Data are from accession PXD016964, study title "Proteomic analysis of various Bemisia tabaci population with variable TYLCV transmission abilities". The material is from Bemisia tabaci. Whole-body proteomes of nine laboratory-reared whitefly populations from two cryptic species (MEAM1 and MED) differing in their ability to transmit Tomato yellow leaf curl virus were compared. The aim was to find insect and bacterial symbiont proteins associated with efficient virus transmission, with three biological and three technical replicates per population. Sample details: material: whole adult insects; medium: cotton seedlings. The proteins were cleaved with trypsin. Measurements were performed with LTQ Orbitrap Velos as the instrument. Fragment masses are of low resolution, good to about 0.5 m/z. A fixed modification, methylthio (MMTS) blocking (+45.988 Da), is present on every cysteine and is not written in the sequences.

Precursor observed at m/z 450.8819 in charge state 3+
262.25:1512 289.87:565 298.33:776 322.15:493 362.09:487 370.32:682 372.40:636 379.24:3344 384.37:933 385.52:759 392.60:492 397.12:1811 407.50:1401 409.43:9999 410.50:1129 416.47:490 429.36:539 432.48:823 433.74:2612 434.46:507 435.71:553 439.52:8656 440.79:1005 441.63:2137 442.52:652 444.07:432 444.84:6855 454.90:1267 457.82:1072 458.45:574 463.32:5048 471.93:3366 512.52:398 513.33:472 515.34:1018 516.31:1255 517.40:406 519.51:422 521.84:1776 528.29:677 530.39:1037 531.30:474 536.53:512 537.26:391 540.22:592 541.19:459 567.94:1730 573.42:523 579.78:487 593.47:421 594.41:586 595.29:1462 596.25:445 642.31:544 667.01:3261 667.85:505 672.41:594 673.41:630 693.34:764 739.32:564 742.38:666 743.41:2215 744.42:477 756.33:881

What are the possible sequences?
YQHVNNWFSR (near certain)

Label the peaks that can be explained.
262.25 = y2, 409.43 = y3, 410.50 = y3 isotope, 429.36 = b3, 444.84 = precursor-H2O^3+, 471.93 = b7^2+, 528.29 = b4, 530.39 = y8^2+, 595.29 = y4, 596.25 = y4 isotope, 642.31 = b5, 756.33 = b6

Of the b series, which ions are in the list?
b3, b4, b5, b6 and b7.

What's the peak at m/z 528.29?
That's b4 at m/z 528.29, in other words the first 4 residues (YQHV), charge 1+.

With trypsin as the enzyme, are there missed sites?
It has none.